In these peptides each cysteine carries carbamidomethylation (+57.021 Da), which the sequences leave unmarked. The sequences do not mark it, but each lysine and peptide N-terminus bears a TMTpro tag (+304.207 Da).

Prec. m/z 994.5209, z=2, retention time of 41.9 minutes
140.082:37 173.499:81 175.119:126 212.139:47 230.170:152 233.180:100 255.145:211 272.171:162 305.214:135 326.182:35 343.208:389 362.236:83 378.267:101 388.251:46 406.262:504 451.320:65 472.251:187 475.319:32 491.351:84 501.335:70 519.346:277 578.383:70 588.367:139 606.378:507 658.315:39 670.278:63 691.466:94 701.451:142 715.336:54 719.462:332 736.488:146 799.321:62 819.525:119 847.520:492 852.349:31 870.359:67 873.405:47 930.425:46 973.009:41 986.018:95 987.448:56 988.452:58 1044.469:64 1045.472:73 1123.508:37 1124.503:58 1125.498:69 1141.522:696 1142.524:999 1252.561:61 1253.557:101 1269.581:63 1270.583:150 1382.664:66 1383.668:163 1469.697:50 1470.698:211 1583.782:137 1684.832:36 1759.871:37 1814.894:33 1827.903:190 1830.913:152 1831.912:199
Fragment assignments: 175.12 -> y1 | 272.17 -> y2 | 343.21 -> y3 | 472.25 -> y4 | 658.32 -> y6 | 715.34 -> y7 | 873.41 -> y9 | 930.43 -> y10 | 987.45 -> y11 | 1044.47 -> y12 | 1141.52 -> y13 | 1269.58 -> y14 | 1382.66 -> y15 | 1469.70 -> y16 | 406.26 -> b1 | 519.35 -> b2 | 606.38 -> b3 | 719.46 -> b4 | 847.52 -> b5 | 255.15 -> y2-NH3 | 326.18 -> y3-NH3 | 1123.51 -> y13-H2O | 1124.50 -> y13-NH3 | 1252.56 -> y14-NH3 | 501.34 -> b2-H2O | 588.37 -> b3-H2O | 701.45 -> b4-H2O | 378.27 -> a1 | 491.35 -> a2 | 578.38 -> a3 | 691.47 -> a4 | 819.53 -> a5 | 305.21 -> intact tag | 988.45 -> y11 13C | 1045.47 -> y12 13C | 1125.50 -> y13-NH3 13C
Peptide call: TLSLQPGGGGTGGEEAPR (99%)
PTMs: only the fixed ones
Calculated monoisotopic mass: 1987.0295 Da
Matched intensity: 62%
Cleavages seen: 15 of 17
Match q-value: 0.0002
Protein's organism: Rattus norvegicus
Neutral mass: 1987.027 Da

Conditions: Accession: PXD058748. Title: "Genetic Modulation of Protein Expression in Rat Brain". The sample was obtained from Rattus norvegicus. The proteins had been digested by trypsin. MS/MS on Orbitrap Fusion, fragmentation by HCD.